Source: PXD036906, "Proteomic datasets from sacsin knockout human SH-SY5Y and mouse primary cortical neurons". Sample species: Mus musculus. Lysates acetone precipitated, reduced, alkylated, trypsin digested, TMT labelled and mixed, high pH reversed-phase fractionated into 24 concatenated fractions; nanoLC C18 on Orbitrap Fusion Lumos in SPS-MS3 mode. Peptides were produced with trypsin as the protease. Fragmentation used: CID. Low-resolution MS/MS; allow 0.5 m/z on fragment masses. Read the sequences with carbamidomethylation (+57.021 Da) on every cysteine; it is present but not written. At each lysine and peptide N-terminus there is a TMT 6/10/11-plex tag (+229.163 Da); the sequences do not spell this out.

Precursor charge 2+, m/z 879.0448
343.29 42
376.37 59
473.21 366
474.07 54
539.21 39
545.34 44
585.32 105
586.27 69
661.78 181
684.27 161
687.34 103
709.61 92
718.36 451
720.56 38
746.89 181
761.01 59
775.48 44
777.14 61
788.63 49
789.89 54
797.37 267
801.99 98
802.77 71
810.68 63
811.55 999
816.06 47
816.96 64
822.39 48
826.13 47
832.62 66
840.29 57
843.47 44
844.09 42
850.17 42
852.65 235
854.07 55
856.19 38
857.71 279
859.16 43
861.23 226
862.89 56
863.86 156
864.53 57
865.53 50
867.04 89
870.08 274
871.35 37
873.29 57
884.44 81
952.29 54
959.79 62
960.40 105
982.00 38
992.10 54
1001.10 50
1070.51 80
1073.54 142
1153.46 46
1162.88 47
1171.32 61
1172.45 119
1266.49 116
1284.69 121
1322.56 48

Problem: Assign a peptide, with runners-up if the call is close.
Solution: LLEVLSGETLPK [confident]

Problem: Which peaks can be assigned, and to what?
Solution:
| m/z | ion |
|---|---|
| 473.21 | y2 |
| 586.27 | y3 |
| 687.34 | y4 |
| 960.40 | y7 |
| 1073.54 | y8 |
| 343.29 | b1 |
| 585.32 | b3 |
| 684.27 | b4 |
| 797.37 | b5 |
| 884.44 | b6 |
| 1070.51 | b8 |
| 1284.69 | b10 |
| 1153.46 | b9-H2O |
| 870.08 | p-H2O²⁺ |
| 474.07 | y2 M+1 |

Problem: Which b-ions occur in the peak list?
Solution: b1, b3, b4, b5, b6, b8 and b10.